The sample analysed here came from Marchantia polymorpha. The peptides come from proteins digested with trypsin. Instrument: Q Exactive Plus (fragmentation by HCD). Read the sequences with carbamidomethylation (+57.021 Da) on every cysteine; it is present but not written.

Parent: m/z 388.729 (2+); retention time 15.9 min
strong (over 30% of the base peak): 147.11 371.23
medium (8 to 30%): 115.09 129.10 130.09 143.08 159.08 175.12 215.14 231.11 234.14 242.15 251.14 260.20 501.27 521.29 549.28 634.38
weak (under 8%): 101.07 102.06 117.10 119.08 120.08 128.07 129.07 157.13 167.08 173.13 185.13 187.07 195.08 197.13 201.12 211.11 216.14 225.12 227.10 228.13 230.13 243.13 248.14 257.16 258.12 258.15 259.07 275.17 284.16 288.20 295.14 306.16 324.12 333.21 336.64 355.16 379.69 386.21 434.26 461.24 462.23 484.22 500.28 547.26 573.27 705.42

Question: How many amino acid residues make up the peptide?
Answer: Its length is 8 residues.

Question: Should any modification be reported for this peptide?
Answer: No modification to report.

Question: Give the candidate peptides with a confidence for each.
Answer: AALSTVSK
P(correct): 99%
Runners-up: none

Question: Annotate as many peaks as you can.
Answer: a2 = 115.09 | y1-18 = 129.10 | y1-17 = 130.09 | b2 = 143.08 | y1 = 147.11 | y2-18 = 216.14 | y2 = 234.14 | y3 = 333.21 | y4 = 434.26 | y5 = 521.29 | y6 = 634.38 | y7 = 705.42

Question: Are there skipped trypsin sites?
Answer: There are none.

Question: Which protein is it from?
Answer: Maintenance of Photosystem II under High light 2 C-terminal domain-containing protein (AXG93_2528s2120, A0A176WPT9), residues 153 to 160; it is shared, with other genes numbering 2.

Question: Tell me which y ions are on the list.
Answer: y1, y2, y3, y4, y5, y6 and y7.